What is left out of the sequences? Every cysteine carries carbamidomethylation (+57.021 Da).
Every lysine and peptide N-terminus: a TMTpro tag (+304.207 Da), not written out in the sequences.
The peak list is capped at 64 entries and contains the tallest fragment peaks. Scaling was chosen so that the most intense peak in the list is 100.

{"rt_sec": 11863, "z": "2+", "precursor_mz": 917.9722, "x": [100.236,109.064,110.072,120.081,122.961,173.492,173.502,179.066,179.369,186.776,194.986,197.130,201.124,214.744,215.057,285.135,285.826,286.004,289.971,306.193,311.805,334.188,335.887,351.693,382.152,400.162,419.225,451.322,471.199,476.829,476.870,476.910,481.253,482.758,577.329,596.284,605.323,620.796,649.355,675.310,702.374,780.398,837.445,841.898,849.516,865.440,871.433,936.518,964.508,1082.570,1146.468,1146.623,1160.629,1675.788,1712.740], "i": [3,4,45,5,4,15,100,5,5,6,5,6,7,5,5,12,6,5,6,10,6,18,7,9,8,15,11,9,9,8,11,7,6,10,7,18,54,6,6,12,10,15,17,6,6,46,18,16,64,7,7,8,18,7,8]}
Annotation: b6 = 964.508 | b3 = 605.323 | b5 = 865.440 | immonium H = 110.072 | int(PVHFD) = 596.284 | b8 = 1160.629 | int(PVH) = 334.188 | y8 = 871.433 | a5 = 837.445 | a6 = 936.518 | b11++ = 780.398 | int(HFD) = 400.162 | y6 = 675.310 | b4 = 702.374 | int(HFDA) = 471.199 | a3 = 577.329 | b9++ = 649.355 | immonium F = 120.081
Likeliest peptide: EGNPYVPVHFDASV
Probability: 0.99
PTMs: only the fixed ones
Theoretical neutral mass: 1833.9222 Da
Backbone bonds with an ion: 7 of 13
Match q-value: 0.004
Observed mass: 1833.930 Da
Peptide ends: one end was not made by the enzyme

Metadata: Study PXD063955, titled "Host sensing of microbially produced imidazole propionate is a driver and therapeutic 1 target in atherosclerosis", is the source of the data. Species of origin: Mus musculus. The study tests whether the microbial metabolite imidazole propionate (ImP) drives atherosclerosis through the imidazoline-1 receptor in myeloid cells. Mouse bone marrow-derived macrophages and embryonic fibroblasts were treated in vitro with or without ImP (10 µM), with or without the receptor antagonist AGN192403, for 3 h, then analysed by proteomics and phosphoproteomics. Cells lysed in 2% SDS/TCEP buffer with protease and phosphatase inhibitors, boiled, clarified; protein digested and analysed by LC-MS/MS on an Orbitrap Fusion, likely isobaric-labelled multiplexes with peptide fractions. Protein digestion was performed with trypsin. MS/MS on Orbitrap Fusion, fragmentation by HCD.